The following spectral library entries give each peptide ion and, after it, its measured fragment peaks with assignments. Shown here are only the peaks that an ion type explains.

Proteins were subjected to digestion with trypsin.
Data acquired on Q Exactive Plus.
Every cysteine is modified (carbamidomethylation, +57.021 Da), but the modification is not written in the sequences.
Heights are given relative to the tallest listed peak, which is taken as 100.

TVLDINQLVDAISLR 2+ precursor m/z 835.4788
173.128(65%) a2
175.119(36%) y1
201.123(86%) b2
375.233(24%) y3
429.230(27%) b4
559.355(34%) y5
674.383(47%) y6
773.449(54%) y7
886.534(51%) y8
1128.635(100%) y10
1356.744(31%) y12
Estimated probability: 99%

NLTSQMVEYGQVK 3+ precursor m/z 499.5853
104.053(46%) imm(M)
129.102(35%) y1-H2O
130.086(19%) y1-NH3
136.076(42%) imm(Y)
147.113(26%) y1
200.139(38%) a2
228.134(23%) b2
317.144(15%) TSQ internal
349.149(21%) YGQ internal
431.260(19%) y4
526.261(17%) b5-H2O
544.269(18%) b5
594.324(51%) y5
675.310(19%) b6
705.354(19%) y6-H2O
723.369(100%) y6
822.428(27%) y7
Estimated probability: 99%

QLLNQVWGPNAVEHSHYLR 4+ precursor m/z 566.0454
159.092(79%) imm(W)
175.119(34%) y1
580.315(25%) b5-NH3
597.334(32%) b5
675.355(28%) y5
812.417(39%) y6
941.461(47%) y7
1040.532(30%) y8
1111.564(55%) y9
1322.663(49%) y11
1379.681(100%) y12
1548.745(28%) y13-NH3
1565.758(46%) y13
Estimated probability: 99%